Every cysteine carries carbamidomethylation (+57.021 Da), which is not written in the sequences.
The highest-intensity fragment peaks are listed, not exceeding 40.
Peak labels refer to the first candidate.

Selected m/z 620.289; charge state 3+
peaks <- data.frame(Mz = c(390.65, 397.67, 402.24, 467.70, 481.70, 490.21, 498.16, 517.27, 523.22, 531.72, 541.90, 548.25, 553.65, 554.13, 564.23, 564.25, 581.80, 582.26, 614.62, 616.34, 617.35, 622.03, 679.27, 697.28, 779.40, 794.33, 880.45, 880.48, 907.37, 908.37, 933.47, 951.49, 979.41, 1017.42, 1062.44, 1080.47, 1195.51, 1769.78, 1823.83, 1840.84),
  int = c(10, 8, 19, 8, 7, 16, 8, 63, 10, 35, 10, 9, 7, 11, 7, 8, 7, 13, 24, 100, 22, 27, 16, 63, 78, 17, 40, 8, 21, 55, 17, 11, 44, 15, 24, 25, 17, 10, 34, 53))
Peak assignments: b7++ = 397.67 | y3 = 402.24 | b9-NH3++ = 481.70 | b9++ = 490.21 | y4 = 517.27 | b10-H2O++ = 531.72 | b5-H2O = 564.23 | y10++ = 581.80 | parent-NH3+++ = 614.62 | y5 = 616.34 | b6-H2O = 679.27 | b6 = 697.28 | y6 = 779.40 | b7 = 794.33 | y7 = 880.45 | b8 = 908.37 | y8-H2O = 933.47 | y8 = 951.49 | b9 = 979.41 | b10-H2O = 1062.44 | b10 = 1080.47
Likeliest peptide: SLHDQ[+0.9840]DPNATYVDLNR
Conf.: probable, 95%
Formula: C78H119N23O30
Calculated monoisotopic mass: 1857.8493 Da
Matched intensity: 69%
Cleavages seen: 8 of 15
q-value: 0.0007
Protein match: Aspartyl/glutamyl-tRNA(Asn/Gln) amidotransferase subunit B (gatB, Q9A5L1)
Position in protein: 143-158
Protein's organism: Caulobacter vibrioides
Order taken from the database: S1-D6, L14-R16

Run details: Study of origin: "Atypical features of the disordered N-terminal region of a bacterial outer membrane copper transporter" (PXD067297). Species sampled: Caulobacter vibrioides NA1000. Cleavage enzyme: trypsin. The instrument used was timsTOF Pro.